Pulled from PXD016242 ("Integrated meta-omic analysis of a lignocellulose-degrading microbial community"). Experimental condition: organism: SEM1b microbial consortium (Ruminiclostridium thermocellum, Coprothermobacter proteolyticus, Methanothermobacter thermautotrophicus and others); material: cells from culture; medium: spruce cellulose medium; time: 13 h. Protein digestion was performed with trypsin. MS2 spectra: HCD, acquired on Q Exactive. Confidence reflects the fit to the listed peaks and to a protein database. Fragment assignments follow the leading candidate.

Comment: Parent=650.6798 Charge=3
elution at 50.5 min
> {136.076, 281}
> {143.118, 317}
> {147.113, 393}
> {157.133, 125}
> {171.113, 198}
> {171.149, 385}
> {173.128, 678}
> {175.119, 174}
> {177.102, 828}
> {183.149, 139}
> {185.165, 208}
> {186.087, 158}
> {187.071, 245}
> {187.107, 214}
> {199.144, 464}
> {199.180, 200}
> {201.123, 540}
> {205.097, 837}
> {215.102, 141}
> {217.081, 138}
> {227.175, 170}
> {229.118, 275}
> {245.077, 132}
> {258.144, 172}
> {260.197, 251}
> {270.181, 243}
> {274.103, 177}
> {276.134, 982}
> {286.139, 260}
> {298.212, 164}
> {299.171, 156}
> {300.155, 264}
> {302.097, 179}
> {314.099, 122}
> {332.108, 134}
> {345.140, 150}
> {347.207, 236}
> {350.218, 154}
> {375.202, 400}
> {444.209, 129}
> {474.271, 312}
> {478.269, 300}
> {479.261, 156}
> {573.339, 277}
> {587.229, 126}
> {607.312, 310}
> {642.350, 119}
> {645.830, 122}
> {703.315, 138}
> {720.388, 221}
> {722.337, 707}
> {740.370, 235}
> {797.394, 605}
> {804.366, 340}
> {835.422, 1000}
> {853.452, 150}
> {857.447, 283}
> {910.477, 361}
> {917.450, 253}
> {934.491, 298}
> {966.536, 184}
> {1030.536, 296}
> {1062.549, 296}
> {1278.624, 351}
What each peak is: 147.113 (y1), 260.197 (y2), 478.269 (y4), 607.312 (y5), 722.337 (y6), 835.422 (y7), 934.491 (y8), 1062.549 (y10), 1278.624 (y12), 205.097 (b2), 276.134 (b3), 375.202 (b4), 474.271 (b5), 573.339 (b6), 177.102 (a2), 347.207 (a4), 143.118 (int(AV-CO)), 171.113 (int(AV)), 171.149 (int(VV-CO)), 187.071 (int(EG)), 187.107 (int(VS)), 199.144 (int(VV)), 201.123 (int(LD-CO)), 217.081 (int(SE)), 229.118 (int(LD)), 245.077 (int(DE)), 270.181 (int(AVV)), 274.103 (int(SEG)), 298.212 (int(VVV)), 314.099 (int(DES-H2O)), 332.108 (int(DES)), 345.140 (int(SEGA))
Peptide: GFAVVVVSEGAVLDESMLK (0.99)
Chemical formula: C87H144N20O28S
Error: -0.2 ppm
Precursor neutral mass: 1949.018 Da
Probably mixed in: VIHENFGIVEGLMTTVHATTATQK, 4+, precursor 650.09. Ions: 350.218 (b3), 479.261 (b4), 720.388 (y7), 740.370 (b6), 797.394 (b7), 857.447 (y8), 910.477 (b8)